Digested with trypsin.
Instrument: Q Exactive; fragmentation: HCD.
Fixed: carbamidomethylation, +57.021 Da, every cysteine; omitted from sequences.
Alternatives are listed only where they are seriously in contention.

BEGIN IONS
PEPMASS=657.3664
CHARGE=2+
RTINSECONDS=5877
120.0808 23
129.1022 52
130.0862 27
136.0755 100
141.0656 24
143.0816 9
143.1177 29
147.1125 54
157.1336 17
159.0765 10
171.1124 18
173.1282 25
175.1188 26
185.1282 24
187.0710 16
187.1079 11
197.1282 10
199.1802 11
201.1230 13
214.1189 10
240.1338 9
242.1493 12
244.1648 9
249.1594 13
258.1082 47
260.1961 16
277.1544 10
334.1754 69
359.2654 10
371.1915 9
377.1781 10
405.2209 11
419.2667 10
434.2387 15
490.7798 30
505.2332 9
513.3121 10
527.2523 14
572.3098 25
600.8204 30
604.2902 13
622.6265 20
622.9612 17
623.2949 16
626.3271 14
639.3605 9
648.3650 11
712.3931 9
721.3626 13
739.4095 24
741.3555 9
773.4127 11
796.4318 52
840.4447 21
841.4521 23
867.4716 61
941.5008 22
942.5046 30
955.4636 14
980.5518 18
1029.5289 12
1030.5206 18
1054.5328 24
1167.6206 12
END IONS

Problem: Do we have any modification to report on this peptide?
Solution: No modification to report.

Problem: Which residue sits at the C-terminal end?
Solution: K (lysine).

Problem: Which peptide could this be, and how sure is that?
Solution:
* LGYLAGHQDVIK, probability 99%

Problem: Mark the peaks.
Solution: 136.08 (immonium Y); 334.18 (b3); 867.47 (y8); 147.11 (y1); 796.43 (y7); 129.10 (y1-H2O); 490.78 (y9 2+); 600.82 (y11 2+); 143.12 (a2); 130.09 (y1-NH3); 572.31 (y10 2+); 1054.53 (b10); 739.41 (y6); 185.13 (int. LA); 840.44 (b8); 980.55 (y9); 171.11 (b2); 157.13 (int. LA-CO); 260.20 (y2); 434.24 (y8 2+); 955.46 (b9); 249.16 (int. YL-CO); 1167.62 (b11); 242.15 (int. LAG); 648.37 (precursor-H2O 2+); 277.15 (int. YL); 359.27 (y3)

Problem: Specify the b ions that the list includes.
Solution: b2, b3, b8, b9, b10 and b11.